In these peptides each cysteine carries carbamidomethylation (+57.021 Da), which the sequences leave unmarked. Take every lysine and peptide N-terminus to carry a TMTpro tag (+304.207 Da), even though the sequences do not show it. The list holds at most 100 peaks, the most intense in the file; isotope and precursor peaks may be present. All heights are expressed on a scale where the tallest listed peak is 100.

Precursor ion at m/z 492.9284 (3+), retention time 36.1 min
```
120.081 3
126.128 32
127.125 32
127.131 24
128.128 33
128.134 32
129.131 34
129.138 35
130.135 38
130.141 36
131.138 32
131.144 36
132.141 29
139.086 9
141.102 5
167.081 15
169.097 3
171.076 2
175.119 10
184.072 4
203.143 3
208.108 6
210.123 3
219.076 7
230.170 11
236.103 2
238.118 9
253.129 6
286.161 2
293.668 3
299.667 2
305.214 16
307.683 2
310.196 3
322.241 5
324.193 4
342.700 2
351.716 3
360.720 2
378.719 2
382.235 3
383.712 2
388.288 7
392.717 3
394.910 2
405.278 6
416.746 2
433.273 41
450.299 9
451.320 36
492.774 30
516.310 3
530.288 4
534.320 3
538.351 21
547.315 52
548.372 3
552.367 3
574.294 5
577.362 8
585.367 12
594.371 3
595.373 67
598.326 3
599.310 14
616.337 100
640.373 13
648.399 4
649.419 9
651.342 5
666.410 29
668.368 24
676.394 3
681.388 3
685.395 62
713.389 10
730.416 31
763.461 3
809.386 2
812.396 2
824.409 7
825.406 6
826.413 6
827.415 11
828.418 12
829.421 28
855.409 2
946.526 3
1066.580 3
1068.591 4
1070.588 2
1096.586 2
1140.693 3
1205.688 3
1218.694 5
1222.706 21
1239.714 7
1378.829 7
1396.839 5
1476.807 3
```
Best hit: QNS(ph)PAGSK
Reliability: 0.99
Modified residues: phosphorylation on S3; Calculated monoisotopic mass: 1475.7631 Da; Error: +0.2 ppm; Bond coverage: 7 of 7; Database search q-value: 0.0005; Species: Mus musculus; Neutral mass: 1475.763 Da
Assigned peaks: 126.128 tag reporter; 127.125 tag reporter; 127.131 tag reporter; 128.128 tag reporter; 128.134 tag reporter; 129.131 tag reporter; 129.138 tag reporter; 130.135 tag reporter; 130.141 tag reporter; 131.138 tag reporter; 131.144 tag reporter; 132.141 tag reporter; 141.102 int. PA-CO; 169.097 int. PA; 305.214 tag ion; 382.235 y5^2; 405.278 a1; 416.746 y6-H3PO4^2; 433.273 b1; 451.320 y1; 530.288 b2-NH3; 538.351 y2; 547.315 b2; 577.362 y3-H2O; 595.373 y3; 616.337 b3-H3PO4; 648.399 y4-H2O; 666.410 y4; 713.389 b4-H3PO4; 763.461 y5; 946.526 y7-H3PO4

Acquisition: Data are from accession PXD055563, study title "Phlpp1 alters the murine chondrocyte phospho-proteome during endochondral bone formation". Species: Mus musculus. Conditions of this sample: material: chondrocytes; extract: phosphopeptide enriched (Fe-NTA); fraction: 07. Proteins were proteolysed with trypsin. Acquired on Orbitrap Fusion Lumos.